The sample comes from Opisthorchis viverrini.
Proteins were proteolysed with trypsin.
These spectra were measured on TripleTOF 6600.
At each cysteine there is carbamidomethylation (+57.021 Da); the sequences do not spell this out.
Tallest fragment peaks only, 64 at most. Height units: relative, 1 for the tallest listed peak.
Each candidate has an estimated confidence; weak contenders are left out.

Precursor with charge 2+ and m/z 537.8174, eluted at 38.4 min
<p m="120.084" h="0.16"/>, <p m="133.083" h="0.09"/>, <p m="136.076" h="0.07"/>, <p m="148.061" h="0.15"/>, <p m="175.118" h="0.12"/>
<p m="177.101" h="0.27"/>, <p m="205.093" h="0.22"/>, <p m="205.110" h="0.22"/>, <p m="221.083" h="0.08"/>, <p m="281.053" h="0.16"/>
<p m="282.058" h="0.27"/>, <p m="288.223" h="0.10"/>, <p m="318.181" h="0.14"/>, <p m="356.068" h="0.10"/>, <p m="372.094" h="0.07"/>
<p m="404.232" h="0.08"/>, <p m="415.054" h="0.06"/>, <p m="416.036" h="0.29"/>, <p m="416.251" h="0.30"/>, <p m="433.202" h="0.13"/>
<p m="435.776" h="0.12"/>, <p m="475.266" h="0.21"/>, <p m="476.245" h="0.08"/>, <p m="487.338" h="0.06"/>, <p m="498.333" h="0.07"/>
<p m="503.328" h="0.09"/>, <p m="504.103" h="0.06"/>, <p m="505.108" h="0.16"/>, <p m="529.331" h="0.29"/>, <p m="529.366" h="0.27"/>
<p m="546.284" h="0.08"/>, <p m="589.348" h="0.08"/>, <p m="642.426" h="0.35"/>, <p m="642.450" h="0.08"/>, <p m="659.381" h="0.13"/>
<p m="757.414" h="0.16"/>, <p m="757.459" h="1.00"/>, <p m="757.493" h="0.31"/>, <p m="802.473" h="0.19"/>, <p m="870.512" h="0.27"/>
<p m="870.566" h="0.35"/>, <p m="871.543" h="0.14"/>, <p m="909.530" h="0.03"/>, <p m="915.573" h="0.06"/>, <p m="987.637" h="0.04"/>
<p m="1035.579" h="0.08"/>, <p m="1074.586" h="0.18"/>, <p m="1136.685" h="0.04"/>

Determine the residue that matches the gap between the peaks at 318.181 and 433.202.
The peaks are 115.021 apart, matching aspartate (D) with residue mass 115.027.

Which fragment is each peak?
175.118 [y1 +R]; 642.426 [y5]; 757.459 [y6 +D]; 435.776 [y7(2+) +L]; 205.093 [b2 +GF]; 318.181 [b3 +L]; 433.202 [b4 +D]; 546.284 [b5 +L]; 659.381 [b6 +L]; 177.101 [a2]; 120.084 [imm. F]

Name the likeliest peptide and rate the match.
GFLDLLQLR
Conf.: very high, 99%

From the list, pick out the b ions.
b2, b3, b4, b5 and b6.

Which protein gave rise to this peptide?
Uncharacterized protein (T265_05170, A0A074ZLC9), residues 52 to 60; number of other genes with the same peptide: 1.

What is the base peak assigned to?
m/z 757.459 is identified as y6, representing the last 6 residues (DLLQLR), charge 1+.